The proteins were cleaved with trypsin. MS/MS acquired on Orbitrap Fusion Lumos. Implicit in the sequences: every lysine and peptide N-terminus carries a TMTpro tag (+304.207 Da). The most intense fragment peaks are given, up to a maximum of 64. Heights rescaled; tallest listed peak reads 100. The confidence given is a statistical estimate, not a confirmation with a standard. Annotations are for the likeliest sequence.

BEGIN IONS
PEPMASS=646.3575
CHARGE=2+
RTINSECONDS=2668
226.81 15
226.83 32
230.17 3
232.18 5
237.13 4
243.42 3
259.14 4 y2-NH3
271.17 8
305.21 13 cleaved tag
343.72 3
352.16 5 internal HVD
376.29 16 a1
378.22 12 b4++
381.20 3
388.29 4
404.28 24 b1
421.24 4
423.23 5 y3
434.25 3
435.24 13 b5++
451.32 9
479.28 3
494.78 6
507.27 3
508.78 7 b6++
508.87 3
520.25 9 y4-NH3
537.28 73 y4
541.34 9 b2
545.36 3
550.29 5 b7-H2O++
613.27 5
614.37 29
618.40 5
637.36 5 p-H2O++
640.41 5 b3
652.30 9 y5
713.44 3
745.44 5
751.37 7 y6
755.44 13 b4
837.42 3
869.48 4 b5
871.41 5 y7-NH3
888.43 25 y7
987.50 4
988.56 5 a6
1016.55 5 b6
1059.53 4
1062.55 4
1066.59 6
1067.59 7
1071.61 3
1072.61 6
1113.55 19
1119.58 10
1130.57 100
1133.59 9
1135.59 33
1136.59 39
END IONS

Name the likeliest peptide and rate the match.
VHVDNFTR (99%)

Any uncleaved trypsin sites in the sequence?
The peptide contains none.

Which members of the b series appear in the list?
b1, b2, b3, b4, b5 and b6.